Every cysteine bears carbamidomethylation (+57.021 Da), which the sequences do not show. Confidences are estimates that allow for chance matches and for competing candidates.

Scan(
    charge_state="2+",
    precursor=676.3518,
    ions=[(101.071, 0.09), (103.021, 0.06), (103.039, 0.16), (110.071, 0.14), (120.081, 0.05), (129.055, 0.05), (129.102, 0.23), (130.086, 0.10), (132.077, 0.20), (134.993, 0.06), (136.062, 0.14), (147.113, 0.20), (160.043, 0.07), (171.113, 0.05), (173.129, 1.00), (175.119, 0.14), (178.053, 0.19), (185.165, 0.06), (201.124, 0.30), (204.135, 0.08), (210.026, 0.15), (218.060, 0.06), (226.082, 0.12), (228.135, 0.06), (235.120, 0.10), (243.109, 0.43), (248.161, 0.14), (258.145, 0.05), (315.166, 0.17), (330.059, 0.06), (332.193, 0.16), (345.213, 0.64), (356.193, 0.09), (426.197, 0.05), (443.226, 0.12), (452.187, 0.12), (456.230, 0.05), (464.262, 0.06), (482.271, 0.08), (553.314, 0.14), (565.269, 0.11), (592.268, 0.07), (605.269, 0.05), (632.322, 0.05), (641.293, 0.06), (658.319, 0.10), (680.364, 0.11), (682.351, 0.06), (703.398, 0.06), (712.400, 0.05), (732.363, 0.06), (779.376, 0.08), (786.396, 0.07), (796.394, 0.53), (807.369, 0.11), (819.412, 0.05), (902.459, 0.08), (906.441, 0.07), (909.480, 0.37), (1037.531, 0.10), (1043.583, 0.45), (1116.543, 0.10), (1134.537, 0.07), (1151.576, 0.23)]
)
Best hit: SINQINEAHPTK
Chance of being right: 0.99
Mods: none; Molecular formula: C57H94N18O20; Calculated mass: 1350.6892 Da; Explained intensity: 60%; Backbone bonds with an ion: 10 of 11; Protein match: Large ribosomal subunit protein eL20A (RPL20A, P0CX23); Location: 60-71; Residues the ladder does not order: S1-I2
Peak annotations: 101.07 imm Q; 110.07 imm H; 129.10 y1-H2O; 130.09 y1-NH3; 147.11 y1; 173.13 a2; 201.12 b2; 228.14 internal-IN; 235.12 internal-HP; 243.11 internal-NQ; 248.16 y2; 315.17 b3; 345.21 y3; 356.19 internal-INQ; 426.20 b4-NH3; 443.23 b4; 452.19 internal-NEAH; 464.26 y4-H2O; 482.27 y4; 553.31 y5; 682.35 y6; 779.38 y7-NH3; 796.39 y7; 909.48 y8; 1037.53 y9; 1151.58 y10

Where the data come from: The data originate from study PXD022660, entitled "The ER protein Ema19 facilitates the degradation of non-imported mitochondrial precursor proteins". Organisms in this study: Chlamydomonas reinhardtii and Saccharomyces cerevisiae. Yeast grown in full glucose medium, glass-bead lysis, GFP-Trap pull-down, on-bead trypsin digest, C18 stage tips; 30 cm C18 column, 90 min gradient, Q Exactive HF, data-dependent top15 HCD. Experimental condition: material: cell lysate; medium: full medium with 2% glucose; extract: GFP-Trap co-immunoprecipitation, on-bead tryptic digest. Protease: trypsin. Source instrument: Q Exactive HF. Multiply charged fragments may be listed at their singly charged m/z, since the data were charge-deconvoluted.